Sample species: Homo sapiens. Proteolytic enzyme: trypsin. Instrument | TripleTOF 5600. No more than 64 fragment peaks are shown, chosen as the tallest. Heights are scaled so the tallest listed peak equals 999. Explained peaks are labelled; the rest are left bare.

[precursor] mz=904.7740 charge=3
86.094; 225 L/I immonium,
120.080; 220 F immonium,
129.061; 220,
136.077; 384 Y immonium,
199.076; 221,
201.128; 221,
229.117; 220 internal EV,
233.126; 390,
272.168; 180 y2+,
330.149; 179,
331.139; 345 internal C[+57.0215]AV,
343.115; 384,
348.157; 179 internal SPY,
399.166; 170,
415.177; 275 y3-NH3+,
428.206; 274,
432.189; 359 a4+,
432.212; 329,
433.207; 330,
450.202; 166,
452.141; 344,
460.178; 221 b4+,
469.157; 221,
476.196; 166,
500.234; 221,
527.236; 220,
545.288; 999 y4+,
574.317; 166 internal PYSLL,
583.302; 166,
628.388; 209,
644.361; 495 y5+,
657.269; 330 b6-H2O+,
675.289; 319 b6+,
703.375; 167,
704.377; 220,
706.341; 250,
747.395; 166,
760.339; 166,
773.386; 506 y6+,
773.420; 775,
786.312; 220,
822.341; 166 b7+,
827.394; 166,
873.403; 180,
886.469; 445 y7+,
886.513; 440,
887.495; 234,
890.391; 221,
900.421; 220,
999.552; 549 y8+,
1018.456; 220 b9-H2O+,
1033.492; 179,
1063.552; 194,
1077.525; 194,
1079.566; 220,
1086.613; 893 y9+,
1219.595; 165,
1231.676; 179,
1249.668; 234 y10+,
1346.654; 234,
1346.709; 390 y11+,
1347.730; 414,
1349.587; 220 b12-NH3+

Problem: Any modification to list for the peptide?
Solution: Yes. The peptide carries the following: carbamidomethylation on C2 and carbamidomethylation on C21.

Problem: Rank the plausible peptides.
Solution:
- EC[+57.0215]AVNTFLTENSPYSLLEVLC[+57.0215]PR [near certain]